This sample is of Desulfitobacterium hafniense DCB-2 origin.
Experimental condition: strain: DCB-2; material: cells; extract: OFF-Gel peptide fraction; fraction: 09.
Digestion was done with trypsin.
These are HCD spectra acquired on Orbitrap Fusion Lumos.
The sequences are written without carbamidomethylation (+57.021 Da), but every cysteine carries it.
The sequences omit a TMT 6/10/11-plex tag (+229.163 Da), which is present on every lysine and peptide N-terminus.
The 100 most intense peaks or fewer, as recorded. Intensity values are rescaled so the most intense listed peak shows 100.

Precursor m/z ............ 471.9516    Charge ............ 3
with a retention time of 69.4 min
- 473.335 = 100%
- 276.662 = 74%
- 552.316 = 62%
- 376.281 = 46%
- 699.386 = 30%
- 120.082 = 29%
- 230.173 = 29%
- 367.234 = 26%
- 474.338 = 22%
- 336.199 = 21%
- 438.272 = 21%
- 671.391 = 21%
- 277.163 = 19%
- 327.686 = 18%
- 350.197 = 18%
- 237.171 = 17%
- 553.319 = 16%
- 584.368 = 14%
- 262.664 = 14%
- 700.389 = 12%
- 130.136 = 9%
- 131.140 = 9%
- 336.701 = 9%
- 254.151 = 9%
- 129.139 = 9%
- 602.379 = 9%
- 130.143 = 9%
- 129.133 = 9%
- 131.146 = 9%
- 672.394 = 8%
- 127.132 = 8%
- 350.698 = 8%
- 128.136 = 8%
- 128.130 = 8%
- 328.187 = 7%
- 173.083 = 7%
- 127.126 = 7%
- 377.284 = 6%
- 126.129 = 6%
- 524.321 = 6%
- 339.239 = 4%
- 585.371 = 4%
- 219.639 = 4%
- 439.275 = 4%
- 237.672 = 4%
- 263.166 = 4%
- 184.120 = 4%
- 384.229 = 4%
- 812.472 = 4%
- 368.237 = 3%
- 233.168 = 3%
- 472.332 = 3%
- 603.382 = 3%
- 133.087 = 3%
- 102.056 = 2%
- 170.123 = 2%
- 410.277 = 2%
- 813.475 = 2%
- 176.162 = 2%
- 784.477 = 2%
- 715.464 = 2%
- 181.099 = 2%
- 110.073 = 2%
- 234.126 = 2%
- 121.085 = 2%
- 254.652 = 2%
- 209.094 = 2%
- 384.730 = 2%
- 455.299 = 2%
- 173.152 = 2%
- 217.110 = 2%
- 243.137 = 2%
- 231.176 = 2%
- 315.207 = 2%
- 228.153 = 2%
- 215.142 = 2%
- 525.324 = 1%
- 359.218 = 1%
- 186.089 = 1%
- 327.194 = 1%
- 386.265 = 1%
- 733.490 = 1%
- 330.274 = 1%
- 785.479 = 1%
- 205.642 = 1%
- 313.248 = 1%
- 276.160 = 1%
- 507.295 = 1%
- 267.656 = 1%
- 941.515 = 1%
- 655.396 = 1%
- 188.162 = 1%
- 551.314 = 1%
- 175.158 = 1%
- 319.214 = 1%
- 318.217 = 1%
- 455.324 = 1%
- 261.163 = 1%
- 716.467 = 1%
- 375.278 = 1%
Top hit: HANFLEPK, 0.99
Monoisotopic mass: 1412.8182 Da; Precursor mass error: +10.4 ppm; Intensity explained: 71%; Precursor neutral mass: 1412.833 Da; Order not fixed by the main ion series: none
Annotation: 276.66 (b3^2), 552.32 (b3), 376.28 (y1), 699.39 (b4), 120.08 (immonium F), 230.17 (cleaved tag), 367.23 (b1), 438.27 (b2), 671.39 (a4), 277.16 (b3^2+i), 350.20 (b4^2), 237.17 (y2^2), 553.32 (b3+i), 584.37 (y3-H2O), 700.39 (b4+i), 130.14 (reporter ion), 131.14 (reporter ion), 129.14 (reporter ion), 602.38 (y3), 130.14 (reporter ion), 129.13 (reporter ion), 131.15 (reporter ion), 672.39 (a4+i), 127.13 (reporter ion), 350.70 (b4^2+i), 128.14 (reporter ion), 128.13 (reporter ion), 127.13 (reporter ion), 377.28 (y1+i), 126.13 (reporter ion), 524.32 (a3), 339.24 (a1), 585.37 (y3-H2O+i), 219.64 (b2^2), 439.28 (b2+i), 237.67 (y2^2+i), 184.12 (b1^2), 812.47 (b5), 368.24 (b1+i), 233.17 (int FL-CO), 603.38 (y3+i), 102.06 (immonium E), 410.28 (a2), 813.48 (b5+i), 784.48 (a5), 715.46 (y4), 110.07 (immonium H), 121.09 (immonium F+i), 243.14 (int LE), 231.18 (cleaved tag+i), 215.14 (int LE-CO), 525.32 (a3+i), 186.09 (int AN), 785.48 (a5+i), 267.66 (b3-H2O^2), 941.52 (b6), 455.32 (y2-H2O), 261.16 (int FL), 716.47 (y4+i)